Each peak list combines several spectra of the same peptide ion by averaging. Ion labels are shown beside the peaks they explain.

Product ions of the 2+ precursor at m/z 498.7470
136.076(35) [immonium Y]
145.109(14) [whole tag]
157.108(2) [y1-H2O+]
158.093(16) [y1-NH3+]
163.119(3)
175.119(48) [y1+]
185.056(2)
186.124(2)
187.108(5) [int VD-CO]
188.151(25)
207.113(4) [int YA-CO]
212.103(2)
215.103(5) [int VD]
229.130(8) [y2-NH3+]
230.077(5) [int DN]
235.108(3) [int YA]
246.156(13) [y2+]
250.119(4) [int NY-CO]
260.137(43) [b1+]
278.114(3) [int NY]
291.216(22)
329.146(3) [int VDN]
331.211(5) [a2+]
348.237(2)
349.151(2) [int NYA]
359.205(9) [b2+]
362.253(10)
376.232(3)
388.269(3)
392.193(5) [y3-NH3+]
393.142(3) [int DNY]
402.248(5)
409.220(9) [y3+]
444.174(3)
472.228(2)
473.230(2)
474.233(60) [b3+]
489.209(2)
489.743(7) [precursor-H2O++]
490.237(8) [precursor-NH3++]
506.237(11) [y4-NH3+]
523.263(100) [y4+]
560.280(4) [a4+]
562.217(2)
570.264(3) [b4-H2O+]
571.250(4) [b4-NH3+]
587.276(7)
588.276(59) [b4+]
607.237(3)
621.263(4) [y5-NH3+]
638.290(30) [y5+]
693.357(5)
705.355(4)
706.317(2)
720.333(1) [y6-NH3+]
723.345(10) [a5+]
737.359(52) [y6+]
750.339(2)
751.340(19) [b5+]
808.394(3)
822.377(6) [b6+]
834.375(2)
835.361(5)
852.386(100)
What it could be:
1. (+144.10)-DVDNYAR, firm, 99%
Mods: an iTRAQ 4-plex tag on the N-terminus | Molecular formula: C39[13C]3H65N12[15N]O15 | Calculated mass: 995.4794 Da | Matched intensity: 74% | Backbone bonds with an ion: 6 of 6

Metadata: Species sampled: Plasmodium falciparum. Method used for fragmentation: HCD.